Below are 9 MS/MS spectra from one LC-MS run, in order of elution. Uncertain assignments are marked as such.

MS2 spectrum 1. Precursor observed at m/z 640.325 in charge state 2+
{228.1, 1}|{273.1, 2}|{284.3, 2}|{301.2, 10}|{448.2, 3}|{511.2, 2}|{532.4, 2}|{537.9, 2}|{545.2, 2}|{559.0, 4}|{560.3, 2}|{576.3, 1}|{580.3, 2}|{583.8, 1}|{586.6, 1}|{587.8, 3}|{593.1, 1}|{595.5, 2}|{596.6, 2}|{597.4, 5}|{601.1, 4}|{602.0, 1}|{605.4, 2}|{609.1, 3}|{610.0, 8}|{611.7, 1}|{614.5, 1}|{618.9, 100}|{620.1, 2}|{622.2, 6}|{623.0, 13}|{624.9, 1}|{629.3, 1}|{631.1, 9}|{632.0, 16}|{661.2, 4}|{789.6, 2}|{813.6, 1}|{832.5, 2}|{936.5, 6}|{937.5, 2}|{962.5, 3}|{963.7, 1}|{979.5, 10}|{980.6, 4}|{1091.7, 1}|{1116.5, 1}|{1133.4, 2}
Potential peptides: {"YHFK(+43.01)TEQGVK": 0.90}
Monoisotopic mass: 1278.6357 Da
Fragment ions: 301.2 (b2), 448.2 (b3), 559.0 (y9(2+)), 631.1 (p-H2O(2+)), 661.2 (y6), 832.5 (y7), 962.5 (y8-NH3), 963.7 (y8-NH3 isotope), 979.5 (y8), 980.6 (y8 isotope)

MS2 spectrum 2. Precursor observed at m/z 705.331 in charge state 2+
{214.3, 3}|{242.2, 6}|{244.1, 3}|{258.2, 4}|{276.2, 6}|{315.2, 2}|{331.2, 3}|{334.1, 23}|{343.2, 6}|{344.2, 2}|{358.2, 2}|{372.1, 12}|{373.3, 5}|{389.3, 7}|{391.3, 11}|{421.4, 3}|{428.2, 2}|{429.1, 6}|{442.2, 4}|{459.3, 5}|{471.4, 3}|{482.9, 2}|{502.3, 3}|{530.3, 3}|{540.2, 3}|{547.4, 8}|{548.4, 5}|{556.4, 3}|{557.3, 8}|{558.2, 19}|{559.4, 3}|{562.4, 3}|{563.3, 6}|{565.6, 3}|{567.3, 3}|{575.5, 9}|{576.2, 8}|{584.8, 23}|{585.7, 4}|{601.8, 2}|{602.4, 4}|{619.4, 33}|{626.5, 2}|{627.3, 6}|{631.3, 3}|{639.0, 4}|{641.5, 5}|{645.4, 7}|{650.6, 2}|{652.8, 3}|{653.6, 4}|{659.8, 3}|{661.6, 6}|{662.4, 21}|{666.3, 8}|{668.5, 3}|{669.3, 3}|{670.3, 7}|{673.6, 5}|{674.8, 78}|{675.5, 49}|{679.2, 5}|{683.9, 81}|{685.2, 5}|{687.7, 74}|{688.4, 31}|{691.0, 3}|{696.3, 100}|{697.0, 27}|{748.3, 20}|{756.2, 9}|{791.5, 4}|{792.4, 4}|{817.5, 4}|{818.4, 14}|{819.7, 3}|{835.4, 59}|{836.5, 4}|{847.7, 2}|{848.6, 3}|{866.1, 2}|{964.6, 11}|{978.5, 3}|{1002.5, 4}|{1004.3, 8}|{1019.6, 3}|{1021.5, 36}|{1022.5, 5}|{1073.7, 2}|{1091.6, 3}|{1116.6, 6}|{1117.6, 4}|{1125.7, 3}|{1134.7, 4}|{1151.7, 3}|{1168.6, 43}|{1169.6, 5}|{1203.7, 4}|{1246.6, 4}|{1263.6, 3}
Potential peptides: {"QLFGESEGK(+43.01)DEK": 0.90}
Monoisotopic mass: 1408.6470 Da
Fragment ions: 214.3 (a2), 242.2 (b2), 258.2 (y2-H2O), 276.2 (y2), 372.1 (b3-NH3), 389.3 (b3), 391.3 (y3), 547.4 (a5), 557.3 (b5-H2O), 558.2 (b5-NH3), 559.4 (b5-NH3 isotope), 562.4 (y4), 575.5 (b5), 584.8 (y10(2+)), 619.4 (y5), 645.4 (b6-NH3), 662.4 (b6), 696.3 (p-H2O(2+)), 748.3 (y6), 791.5 (b7), 817.5 (y7-H2O), 818.4 (y7-NH3), 835.4 (y7), 836.5 (y7 isotope), 848.6 (b8), 964.6 (y8), 1002.5 (b9-NH3), 1019.6 (b9), 1021.5 (y9), 1022.5 (y9 isotope), 1116.6 (b10-H2O), 1134.7 (b10), 1168.6 (y10), 1169.6 (y10 isotope), 1246.6 (b11-NH3), 1263.6 (b11)

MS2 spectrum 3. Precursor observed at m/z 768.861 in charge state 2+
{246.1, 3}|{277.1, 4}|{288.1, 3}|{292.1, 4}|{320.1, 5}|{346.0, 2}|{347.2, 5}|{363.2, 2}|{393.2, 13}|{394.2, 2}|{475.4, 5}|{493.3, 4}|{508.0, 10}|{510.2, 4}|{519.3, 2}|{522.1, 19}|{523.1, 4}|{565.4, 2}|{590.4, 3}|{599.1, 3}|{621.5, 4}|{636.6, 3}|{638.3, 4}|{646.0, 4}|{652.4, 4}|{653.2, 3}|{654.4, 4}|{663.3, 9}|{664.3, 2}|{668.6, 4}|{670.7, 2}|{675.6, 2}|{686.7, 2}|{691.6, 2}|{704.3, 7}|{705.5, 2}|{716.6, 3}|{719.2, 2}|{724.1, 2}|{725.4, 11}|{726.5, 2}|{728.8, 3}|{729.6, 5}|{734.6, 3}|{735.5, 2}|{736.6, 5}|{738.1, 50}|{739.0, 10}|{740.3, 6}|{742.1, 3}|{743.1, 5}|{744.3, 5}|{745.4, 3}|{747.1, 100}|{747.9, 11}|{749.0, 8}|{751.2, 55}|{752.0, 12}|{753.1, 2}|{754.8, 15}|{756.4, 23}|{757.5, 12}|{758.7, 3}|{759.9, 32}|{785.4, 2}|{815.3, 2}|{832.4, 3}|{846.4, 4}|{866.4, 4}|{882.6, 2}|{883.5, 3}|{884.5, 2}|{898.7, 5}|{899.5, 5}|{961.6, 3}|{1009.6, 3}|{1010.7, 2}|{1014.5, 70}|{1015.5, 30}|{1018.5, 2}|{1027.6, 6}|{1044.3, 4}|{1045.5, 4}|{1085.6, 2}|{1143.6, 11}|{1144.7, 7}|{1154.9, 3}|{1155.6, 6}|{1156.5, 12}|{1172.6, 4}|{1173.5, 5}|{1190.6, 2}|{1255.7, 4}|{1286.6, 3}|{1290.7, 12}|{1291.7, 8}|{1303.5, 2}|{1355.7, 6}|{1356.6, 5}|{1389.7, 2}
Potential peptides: {"(+43.01)-HTVEQNM(+15.99)YQLSK": 0.85}
Monoisotopic mass: 1535.7038 Da
Fragment ions: 347.2 (y3), 363.2 (b3-H2O), 393.2 (y6(2+)), 475.4 (y4), 510.2 (b4), 759.9 (p-H2O(2+)), 785.4 (y6), 1027.6 (y8), 1156.5 (y9), 1173.5 (b9-NH3), 1190.6 (b9), 1255.7 (y10), 1303.5 (b10)

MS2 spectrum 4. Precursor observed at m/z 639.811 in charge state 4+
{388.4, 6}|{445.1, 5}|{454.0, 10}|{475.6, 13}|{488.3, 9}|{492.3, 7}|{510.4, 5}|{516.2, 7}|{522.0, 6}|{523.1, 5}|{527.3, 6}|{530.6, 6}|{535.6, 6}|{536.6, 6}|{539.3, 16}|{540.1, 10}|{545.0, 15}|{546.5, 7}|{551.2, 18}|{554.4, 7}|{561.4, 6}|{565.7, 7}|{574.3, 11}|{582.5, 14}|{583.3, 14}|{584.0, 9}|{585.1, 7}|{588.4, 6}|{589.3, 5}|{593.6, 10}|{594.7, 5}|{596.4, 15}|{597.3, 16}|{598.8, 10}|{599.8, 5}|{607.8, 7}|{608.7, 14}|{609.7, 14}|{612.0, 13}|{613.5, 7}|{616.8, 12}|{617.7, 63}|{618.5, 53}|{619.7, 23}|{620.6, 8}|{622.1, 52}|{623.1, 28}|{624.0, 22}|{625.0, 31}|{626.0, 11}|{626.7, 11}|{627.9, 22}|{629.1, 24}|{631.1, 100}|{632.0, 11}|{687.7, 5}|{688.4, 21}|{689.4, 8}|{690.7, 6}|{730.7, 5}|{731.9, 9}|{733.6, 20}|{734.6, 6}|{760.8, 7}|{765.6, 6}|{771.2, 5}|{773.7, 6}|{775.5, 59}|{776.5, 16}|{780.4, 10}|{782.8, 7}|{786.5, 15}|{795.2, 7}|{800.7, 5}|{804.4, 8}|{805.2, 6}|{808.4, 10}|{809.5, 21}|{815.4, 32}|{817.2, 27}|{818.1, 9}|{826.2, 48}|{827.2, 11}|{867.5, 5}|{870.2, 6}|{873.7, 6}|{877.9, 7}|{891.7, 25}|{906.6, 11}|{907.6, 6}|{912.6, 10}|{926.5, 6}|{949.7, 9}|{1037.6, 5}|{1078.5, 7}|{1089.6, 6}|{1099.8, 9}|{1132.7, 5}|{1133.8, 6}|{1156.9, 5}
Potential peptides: {"(+43.01)-ISKDHYSYKPAETSMSAEELVK": 0.60, "ISK(+43.01)DHYSYKPAETSMSAEELVK": 0.10, "ISKDHYSYK(+43.01)PAETSMSAEELVK": 0.10}
Localization is not certain.
Fragment ions, taking the likeliest candidate: 454.0 (y8(2+)), 488.3 (y4), 617.7 (y5), 688.4 (y6), 689.4 (y6 isotope), 731.9 (b12(2+)), 775.5 (y7), 776.5 (y7 isotope), 826.2 (b14(2+)), 891.7 (b15(2+)), 906.6 (y8), 907.6 (y8 isotope), 1037.6 (b8), 1099.8 (b19(2+))

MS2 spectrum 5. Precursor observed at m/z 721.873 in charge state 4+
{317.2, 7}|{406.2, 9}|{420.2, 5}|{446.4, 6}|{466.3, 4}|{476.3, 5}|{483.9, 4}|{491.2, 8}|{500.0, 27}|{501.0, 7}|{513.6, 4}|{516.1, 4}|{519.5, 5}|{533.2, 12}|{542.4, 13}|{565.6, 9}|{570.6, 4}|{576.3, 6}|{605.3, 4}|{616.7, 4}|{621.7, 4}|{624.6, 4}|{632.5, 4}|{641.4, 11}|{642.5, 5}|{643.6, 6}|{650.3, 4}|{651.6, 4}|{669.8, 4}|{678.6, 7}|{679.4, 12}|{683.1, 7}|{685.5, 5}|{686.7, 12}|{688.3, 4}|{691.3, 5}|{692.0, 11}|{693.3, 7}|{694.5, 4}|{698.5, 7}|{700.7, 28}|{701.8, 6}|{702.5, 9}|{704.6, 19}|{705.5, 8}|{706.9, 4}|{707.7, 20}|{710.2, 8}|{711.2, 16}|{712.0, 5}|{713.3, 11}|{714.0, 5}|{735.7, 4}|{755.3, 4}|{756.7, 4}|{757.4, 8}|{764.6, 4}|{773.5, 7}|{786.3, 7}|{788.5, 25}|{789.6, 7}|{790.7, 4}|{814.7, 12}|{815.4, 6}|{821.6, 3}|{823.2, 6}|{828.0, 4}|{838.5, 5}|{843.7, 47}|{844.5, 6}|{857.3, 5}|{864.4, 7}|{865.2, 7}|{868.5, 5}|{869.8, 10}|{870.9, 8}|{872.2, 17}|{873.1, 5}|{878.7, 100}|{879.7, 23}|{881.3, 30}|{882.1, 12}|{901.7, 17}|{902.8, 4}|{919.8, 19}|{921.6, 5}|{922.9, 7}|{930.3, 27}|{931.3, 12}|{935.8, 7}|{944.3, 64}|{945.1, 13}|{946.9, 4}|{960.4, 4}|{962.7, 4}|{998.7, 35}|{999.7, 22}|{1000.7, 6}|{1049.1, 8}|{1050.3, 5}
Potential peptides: {"(+43.01)-GQNARSGGGVRPGFEGGQMPLFQRLPK": 0.30}
Fragment ions: 500.0 (y8(2+)), 542.4 (b11(2+) or a5), 565.6 (y9(2+)), 641.4 (y5), 642.5 (y5 isotope), 686.7 (y12(2+) or y18(3+)), 788.5 (y6), 789.6 (y6 isotope), 814.7 (b17(2+)), 843.7 (b24(3+)), 878.7 (b18(2+)), 901.7 (y7 or y16(2+)), 944.3 (b19(2+)), 998.7 (y8), 999.7 (y8 isotope)

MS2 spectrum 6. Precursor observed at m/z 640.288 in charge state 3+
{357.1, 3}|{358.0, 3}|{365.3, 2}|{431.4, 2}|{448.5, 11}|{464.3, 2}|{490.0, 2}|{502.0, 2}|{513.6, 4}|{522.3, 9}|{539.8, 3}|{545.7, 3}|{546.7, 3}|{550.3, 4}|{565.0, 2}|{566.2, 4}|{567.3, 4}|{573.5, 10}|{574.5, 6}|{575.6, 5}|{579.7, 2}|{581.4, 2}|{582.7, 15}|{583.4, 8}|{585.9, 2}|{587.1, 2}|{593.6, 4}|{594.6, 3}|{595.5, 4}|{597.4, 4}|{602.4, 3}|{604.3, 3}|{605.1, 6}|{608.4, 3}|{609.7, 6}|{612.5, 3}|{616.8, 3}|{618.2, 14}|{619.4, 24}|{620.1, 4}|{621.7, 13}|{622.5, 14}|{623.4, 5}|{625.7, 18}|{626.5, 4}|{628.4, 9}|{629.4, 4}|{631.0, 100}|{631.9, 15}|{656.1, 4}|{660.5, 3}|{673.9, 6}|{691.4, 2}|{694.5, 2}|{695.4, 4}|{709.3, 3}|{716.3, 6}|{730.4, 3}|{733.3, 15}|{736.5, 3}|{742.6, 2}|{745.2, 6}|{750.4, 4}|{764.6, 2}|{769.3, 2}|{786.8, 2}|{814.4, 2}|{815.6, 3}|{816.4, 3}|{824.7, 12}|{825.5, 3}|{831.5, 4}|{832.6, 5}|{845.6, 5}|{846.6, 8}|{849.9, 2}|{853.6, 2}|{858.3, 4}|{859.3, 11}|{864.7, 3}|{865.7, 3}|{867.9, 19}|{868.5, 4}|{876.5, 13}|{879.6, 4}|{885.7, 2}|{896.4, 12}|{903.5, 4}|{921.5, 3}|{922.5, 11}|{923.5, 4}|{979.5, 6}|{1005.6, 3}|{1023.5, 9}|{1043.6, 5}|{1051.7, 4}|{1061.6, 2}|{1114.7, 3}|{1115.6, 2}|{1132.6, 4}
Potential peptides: {"LAMDAASSEFYNK(+43.01)EDGK": 0.85}
Monoisotopic mass: 1917.8415 Da
Fragment ions: 522.3 (y8(2+)), 619.4 (y5), 660.5 (b7), 733.3 (y6), 867.9 (y15(2+)), 876.5 (b9), 896.4 (y7), 1023.5 (b10), 1043.6 (y8)

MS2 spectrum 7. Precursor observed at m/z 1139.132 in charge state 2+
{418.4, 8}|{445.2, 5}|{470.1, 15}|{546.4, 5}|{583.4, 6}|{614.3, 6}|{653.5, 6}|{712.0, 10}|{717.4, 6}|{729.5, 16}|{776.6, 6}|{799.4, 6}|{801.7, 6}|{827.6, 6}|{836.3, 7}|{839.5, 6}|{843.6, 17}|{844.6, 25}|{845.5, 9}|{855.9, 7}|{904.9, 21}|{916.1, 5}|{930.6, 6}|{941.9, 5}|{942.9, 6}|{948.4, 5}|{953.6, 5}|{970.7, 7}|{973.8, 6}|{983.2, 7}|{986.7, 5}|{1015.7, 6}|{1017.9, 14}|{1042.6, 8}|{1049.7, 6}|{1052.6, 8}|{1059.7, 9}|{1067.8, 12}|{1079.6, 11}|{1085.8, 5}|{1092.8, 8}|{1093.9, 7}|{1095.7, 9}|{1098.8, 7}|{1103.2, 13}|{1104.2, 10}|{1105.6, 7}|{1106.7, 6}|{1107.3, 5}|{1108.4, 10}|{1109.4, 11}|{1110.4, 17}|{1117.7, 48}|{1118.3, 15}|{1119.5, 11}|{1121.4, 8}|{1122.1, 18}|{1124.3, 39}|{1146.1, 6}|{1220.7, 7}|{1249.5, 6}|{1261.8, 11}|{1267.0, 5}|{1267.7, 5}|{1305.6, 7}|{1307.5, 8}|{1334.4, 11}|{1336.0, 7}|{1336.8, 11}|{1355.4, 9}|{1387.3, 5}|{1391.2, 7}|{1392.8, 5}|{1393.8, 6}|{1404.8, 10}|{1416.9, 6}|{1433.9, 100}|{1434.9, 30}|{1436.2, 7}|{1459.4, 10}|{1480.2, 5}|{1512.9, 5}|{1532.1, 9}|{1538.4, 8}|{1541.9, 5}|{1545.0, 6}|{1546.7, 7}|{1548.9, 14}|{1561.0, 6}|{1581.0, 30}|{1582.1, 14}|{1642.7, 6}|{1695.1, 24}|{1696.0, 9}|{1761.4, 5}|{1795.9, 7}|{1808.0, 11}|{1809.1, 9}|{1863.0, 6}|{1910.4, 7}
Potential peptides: {"(+43.01)-TVLILNFPAEGHVNPTLGITK": 0.80}
Fragment ions: 418.4 (y4), 583.4 (b5), 729.5 (y7), 827.6 (b7-NH3), 843.6 (y8), 844.6 (b7), 845.5 (b7 isotope), 904.9 (y17(2+)), 1017.9 (y19(2+)), 1079.6 (y10), 1336.0 (b12), 1336.8 (y13), 1433.9 (y14), 1434.9 (b13), 1548.9 (b14), 1581.0 (y15), 1582.1 (y15 isotope), 1695.1 (y16), 1696.0 (y16 isotope), 1808.0 (y17), 1809.1 (y17 isotope)

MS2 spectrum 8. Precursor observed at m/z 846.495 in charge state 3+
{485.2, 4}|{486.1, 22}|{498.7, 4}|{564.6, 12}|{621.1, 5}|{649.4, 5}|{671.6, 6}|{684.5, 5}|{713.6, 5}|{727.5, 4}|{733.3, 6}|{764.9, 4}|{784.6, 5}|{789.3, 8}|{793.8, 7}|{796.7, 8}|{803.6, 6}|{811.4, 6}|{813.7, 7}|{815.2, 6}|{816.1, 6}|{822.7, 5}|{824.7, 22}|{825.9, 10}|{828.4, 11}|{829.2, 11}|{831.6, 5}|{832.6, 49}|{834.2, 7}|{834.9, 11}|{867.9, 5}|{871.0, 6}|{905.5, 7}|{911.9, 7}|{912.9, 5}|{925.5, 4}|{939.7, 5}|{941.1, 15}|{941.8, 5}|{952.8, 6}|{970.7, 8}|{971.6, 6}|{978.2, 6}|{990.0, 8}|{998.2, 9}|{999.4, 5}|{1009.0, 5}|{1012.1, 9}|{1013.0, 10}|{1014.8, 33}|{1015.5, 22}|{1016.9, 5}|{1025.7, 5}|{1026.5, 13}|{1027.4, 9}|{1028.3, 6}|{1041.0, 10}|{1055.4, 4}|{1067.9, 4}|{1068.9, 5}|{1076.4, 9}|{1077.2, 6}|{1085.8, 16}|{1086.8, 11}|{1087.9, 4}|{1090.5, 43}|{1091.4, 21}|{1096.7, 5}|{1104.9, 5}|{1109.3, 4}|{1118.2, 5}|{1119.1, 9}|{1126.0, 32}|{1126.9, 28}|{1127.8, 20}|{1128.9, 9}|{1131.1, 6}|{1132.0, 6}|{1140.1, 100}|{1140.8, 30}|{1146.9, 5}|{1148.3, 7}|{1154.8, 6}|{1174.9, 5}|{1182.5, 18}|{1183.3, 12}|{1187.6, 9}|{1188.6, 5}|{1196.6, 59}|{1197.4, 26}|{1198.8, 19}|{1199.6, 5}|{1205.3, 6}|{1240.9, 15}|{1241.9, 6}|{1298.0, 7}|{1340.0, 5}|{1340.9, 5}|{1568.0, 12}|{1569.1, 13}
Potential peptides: unassigned

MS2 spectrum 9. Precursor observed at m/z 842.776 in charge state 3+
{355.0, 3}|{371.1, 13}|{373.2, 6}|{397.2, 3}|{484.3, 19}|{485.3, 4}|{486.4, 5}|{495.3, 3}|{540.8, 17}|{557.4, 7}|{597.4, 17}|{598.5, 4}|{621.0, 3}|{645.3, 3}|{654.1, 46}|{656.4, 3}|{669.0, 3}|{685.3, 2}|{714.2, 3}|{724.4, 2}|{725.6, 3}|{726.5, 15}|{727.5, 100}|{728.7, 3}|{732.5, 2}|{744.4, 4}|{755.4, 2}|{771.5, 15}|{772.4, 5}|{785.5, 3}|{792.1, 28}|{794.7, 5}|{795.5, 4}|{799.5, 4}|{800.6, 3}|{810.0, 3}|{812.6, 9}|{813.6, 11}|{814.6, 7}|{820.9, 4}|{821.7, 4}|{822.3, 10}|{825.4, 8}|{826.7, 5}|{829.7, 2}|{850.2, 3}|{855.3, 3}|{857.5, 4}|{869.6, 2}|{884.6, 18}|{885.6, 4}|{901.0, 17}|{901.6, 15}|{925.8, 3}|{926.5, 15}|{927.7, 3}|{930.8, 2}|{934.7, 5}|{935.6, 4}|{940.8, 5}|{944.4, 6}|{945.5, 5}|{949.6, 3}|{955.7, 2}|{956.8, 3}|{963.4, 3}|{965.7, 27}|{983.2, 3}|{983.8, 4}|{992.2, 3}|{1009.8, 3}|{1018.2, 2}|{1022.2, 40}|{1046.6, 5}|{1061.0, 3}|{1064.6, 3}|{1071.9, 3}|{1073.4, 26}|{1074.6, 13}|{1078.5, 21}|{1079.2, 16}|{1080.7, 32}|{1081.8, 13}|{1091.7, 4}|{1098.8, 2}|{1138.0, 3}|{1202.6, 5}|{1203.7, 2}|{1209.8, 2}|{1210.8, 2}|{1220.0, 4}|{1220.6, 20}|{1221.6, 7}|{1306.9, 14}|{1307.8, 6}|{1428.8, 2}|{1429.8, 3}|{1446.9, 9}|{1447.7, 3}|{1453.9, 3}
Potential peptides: {"(+43.01)-DLVILESMEFPEPVIDVAIEPK": 0.85}
Monoisotopic mass: 2525.2975 Da
Fragment ions: 371.1 (b3), 373.2 (y3), 484.3 (b4), 485.3 (b4 isotope), 486.4 (y4), 540.8 (y10(2+)), 557.4 (y5), 597.4 (b5), 598.5 (b5 isotope), 654.1 (y12(2+)), 656.4 (y6), 726.5 (b6), 727.5 (y13(2+)), 771.5 (y7), 792.1 (y14(2+)), 822.3 (b14(2+)), 857.5 (y15(2+)), 884.6 (y8), 885.6 (y8 isotope), 901.0 (y16(2+)), 926.5 (b8-H2O), 927.7 (b8-H2O isotope), 944.4 (b8), 965.7 (y17(2+)), 1022.2 (y18(2+)), 1073.4 (b9), 1074.6 (b9 isotope), 1078.5 (y19(2+)), 1080.7 (y10), 1081.8 (y10 isotope), 1202.6 (b10-H2O), 1203.7 (b10-H2O isotope), 1209.8 (y11), 1220.6 (b10), 1221.6 (b10 isotope), 1306.9 (y12), 1307.8 (y12 isotope), 1446.9 (b12), 1447.7 (b12 isotope), 1453.9 (y13)

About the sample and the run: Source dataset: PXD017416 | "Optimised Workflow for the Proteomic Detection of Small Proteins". Species sampled: Bacillus subtilis subsp. subtilis str. 168. Digested with trypsin. Fragmentation was carried out by CID. Fragments were measured at unit resolution, so match them within 0.5 m/z.